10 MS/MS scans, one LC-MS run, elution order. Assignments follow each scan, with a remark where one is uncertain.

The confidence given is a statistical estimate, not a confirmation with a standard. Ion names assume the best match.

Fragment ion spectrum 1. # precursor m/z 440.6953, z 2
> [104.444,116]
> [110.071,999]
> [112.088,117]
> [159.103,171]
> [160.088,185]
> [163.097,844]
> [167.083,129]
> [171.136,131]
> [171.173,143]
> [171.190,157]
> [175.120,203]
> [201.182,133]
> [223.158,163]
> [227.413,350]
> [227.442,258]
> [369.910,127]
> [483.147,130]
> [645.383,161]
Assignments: none made
Best hit: none found

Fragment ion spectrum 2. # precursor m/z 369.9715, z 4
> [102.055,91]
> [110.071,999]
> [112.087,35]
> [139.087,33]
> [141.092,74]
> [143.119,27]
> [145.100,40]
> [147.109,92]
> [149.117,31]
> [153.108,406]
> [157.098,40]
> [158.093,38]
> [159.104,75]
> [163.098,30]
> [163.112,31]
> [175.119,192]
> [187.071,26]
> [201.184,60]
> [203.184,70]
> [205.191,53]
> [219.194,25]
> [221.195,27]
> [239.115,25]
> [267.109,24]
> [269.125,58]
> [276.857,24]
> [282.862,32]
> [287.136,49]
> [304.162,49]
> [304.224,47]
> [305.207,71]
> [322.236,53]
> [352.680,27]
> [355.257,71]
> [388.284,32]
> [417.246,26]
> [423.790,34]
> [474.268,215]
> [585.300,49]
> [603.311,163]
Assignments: [(175.12, "y1"), (304.16, "y2"), (417.25, "y3"), (474.27, "y4"), (603.31, "y5"), (158.09, "y1-NH3"), (287.14, "y2-NH3"), (585.30, "y5-H2O"), (187.07, "int EG"), (239.12, "int HE-CO"), (267.11, "int HE"), (102.06, "immonium E"), (110.07, "immonium H"), (112.09, "immonium R-NH3")]
Best hit: (+304.21)-K(+304.21)HEGLER
ID confidence: 95%
PTMs: an iTRAQ 8-plex tag on the N-terminus and an iTRAQ 8-plex tag on K1 | Residues whose order the peaks leave open: K1-H2

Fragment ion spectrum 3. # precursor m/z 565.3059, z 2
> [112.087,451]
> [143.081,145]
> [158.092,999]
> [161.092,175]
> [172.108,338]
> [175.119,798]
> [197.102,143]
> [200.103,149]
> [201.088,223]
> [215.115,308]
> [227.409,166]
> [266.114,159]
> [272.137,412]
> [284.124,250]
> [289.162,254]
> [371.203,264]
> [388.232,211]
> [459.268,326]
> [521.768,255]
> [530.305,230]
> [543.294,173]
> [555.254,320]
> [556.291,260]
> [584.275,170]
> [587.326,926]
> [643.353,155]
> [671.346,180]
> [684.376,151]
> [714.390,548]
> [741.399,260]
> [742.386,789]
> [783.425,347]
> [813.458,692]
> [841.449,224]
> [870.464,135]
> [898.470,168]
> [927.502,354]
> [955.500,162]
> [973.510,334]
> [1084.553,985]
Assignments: [(175.12, "y1"), (289.16, "y3"), (459.27, "y5"), (201.09, "b2"), (671.35, "b7"), (841.45, "b9"), (898.47, "b10"), (955.50, "b11"), (158.09, "y1-NH3"), (215.12, "y2-NH3"), (272.14, "y3-NH3"), (556.29, "y7-NH3"), (643.35, "a7"), (813.46, "a9"), (927.50, "a11"), (112.09, "immonium R-NH3")]
Best hit: (+42.01)-ASRSLGGLGGGR
ID confidence: 50%

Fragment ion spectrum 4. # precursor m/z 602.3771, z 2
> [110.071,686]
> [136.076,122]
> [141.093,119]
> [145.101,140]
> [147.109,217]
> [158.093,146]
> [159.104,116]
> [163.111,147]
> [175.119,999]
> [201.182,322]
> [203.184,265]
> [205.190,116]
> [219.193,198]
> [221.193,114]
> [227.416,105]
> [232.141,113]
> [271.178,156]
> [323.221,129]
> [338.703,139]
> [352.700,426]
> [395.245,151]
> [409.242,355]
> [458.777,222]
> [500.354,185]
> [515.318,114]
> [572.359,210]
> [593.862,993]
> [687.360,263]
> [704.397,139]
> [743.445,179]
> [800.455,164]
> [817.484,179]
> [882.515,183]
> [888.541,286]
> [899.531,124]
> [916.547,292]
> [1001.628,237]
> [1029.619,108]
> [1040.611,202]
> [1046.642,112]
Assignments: [(175.12, "y1"), (500.35, "y4"), (743.45, "y6"), (704.40, "b3"), (817.48, "b4"), (409.24, "b4^2+"), (916.55, "b5"), (458.78, "b5^2+"), (1029.62, "b6"), (515.32, "b6^2+"), (158.09, "y1-NH3"), (271.18, "y2-NH3"), (687.36, "b3-NH3"), (800.46, "b4-NH3"), (899.53, "b5-NH3"), (593.86, "precursor-NH3^2+")]
Best hit: (+304.21)-RNELVIR
ID confidence: 65%

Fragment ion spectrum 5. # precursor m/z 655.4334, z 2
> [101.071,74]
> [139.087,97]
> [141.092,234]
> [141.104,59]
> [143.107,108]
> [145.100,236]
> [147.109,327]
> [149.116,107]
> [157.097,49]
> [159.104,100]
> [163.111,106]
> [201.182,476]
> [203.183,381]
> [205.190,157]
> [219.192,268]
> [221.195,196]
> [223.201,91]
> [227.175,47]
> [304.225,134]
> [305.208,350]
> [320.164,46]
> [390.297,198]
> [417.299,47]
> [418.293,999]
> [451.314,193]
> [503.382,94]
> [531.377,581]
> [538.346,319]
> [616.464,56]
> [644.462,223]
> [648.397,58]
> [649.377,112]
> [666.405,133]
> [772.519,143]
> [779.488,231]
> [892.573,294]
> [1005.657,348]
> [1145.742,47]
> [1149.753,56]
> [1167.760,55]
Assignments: [(451.31, "y1"), (666.41, "y4"), (779.49, "y5"), (892.57, "y6"), (418.29, "b1"), (531.38, "b2"), (644.46, "b3"), (648.40, "y4-H2O"), (649.38, "y4-NH3"), (390.30, "a1"), (503.38, "a2"), (616.46, "a3"), (227.18, "int LL"), (305.21, "whole tag")]
Best hit: (+304.21)-LLLGSAK(+304.21)
ID confidence: 50%
Runners-up: (+304.21)-LLLGASK(+304.21), probability 5%
Two adjacent residues could be the other way round.

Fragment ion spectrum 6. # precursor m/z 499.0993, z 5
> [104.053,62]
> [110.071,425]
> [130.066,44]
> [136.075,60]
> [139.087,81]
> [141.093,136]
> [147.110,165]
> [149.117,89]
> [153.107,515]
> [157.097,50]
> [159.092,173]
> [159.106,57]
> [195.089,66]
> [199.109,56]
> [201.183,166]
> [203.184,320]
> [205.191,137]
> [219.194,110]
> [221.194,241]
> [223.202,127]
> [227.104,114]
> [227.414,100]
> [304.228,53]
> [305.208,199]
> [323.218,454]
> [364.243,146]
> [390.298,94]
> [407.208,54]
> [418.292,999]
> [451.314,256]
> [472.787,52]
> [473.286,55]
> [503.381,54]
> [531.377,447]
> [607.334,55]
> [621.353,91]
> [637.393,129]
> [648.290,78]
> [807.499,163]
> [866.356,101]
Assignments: none made
Best hit: none found

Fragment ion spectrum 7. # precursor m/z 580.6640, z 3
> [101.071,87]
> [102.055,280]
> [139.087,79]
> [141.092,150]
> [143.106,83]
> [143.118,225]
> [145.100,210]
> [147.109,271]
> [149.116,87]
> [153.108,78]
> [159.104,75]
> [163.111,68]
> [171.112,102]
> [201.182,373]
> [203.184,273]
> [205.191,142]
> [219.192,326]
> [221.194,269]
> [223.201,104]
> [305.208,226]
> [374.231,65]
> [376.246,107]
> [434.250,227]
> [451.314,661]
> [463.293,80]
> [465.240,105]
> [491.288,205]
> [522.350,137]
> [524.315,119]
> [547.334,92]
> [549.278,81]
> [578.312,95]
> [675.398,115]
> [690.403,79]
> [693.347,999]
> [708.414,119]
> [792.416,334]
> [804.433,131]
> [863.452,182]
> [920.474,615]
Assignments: none made
Best hit: no reliable match

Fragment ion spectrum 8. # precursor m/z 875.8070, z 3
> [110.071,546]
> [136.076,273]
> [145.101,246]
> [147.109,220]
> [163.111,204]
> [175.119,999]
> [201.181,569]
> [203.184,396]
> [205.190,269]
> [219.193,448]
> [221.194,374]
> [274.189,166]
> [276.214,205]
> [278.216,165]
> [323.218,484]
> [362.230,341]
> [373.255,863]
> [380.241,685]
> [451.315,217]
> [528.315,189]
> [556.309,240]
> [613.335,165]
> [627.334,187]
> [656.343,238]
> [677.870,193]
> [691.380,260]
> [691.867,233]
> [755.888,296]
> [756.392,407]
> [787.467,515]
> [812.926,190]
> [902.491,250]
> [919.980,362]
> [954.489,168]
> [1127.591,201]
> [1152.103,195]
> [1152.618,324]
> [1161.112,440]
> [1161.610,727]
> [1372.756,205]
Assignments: none made
Best hit: no confident match

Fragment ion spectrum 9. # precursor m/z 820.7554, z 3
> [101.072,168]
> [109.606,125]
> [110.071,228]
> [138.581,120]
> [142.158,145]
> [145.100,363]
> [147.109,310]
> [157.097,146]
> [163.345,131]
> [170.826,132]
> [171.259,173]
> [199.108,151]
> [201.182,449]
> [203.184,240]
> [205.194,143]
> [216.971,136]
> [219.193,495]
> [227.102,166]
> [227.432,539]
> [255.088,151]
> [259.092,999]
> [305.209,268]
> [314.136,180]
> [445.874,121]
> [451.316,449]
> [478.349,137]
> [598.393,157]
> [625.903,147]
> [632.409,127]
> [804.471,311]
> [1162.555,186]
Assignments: none made
Best hit: unknown

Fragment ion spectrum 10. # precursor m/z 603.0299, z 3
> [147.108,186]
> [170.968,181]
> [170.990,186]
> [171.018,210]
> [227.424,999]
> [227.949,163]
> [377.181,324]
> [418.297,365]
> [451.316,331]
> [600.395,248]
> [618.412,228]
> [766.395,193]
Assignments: none made
Best hit: no peptide assigned

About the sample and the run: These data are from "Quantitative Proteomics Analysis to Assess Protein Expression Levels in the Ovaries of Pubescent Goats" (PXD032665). The biological material was derived from Capra hircus. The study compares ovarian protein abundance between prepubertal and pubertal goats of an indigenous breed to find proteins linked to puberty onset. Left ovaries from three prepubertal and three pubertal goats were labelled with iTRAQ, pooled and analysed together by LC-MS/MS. Sample conditions: strain: Anhui white goat; material: ovary; itraq mix: prepubertal and pubertal ovaries. The sample was digested using trypsin. The instrument was Q Exactive HF.